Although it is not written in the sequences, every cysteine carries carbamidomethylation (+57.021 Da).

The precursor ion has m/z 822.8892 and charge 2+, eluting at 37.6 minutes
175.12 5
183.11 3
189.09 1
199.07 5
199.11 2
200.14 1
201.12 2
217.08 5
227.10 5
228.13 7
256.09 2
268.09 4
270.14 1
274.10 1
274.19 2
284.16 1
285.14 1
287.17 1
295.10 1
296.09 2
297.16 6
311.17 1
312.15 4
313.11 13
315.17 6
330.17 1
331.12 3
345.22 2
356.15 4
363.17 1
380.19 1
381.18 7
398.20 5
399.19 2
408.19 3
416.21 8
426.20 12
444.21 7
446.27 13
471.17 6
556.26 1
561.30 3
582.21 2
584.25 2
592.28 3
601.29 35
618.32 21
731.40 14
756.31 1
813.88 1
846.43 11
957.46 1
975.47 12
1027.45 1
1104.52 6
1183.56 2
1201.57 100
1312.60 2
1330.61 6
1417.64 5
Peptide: GGLSEPEEDIGDTAVR (0.99)
Chemical formula: C67H109N19O29
Calculated mass: 1643.7639 Da
Intensity explained: 86%
Bond coverage: 13 of 15
Fragment matches:
1201.57 y11
601.29 y11²⁺
618.32 y6
731.40 y7
446.27 y4
426.20 b5-H2O
975.47 y9
846.43 y8
416.21 a5
444.21 b5
228.13 b3
1104.52 y10
471.17 PEED internal
315.17 b4
297.16 b4-H2O
1330.61 y12
217.08 SE internal
199.07 SE-H2O internal
227.10 EP internal
1417.64 y13
175.12 y1
312.15 LSE-H2O internal
356.15 EPE internal
592.28 y11-H2O²⁺
561.30 y5
183.11 LS-H2O internal
199.11 EP-CO internal
1183.56 y11-H2O
584.25 PEEDI internal
345.22 y3
1312.60 y12-H2O
256.09 GDT-H2O internal
201.12 LS internal
274.19 y2
200.14 a3
957.46 y9-H2O
189.09 SE-CO internal
274.10 GDT internal
330.17 LSE internal
1027.45 b10
813.88 prec-H2O²⁺
287.17 a4

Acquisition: The sample derives from Homo sapiens. Dissociation method: HCD.